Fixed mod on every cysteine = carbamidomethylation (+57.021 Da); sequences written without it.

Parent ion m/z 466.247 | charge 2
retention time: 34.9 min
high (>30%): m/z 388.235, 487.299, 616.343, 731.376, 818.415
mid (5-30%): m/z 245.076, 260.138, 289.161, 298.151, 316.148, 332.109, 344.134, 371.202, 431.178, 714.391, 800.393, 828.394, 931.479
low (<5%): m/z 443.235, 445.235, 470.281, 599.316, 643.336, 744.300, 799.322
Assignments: y(2) +NR (289.161) | y(3) +V (388.235) | y(4) +V (487.299) | y(5) +E (616.343) | y(6) +D (731.376) | y(7) +S (818.415) | b(3) +LSD (316.148) | b(6) +EVV (643.336) | y(3)-NH3 (371.202) | y(4)-NH3 (470.281) | y(5)-NH3 (599.316) | y(7)-H2O (800.393) | int(SDE) (332.109) | int(SDEV) (431.178)
Best candidate: LSDEVVNR
ID confidence: very strong
Mods: none | Formula: C38H66N12O15 | Calculated mass: 930.4771 Da | Share of listed intensity explained: 80% | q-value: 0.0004 | Observed mass: 930.479 Da | Stretches of unproven order: N7-R8

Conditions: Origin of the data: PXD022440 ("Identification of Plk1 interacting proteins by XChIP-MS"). organism=Xenopus laevis. Experimental condition: material: chromatin immunoprecipitate from sperm nuclei replicated in egg extract; extract: formaldehyde cross-linked chromatin immunoprecipitation, in-gel tryptic digest. Proteins were cut into peptides with trypsin. Measured on TripleTOF 4600.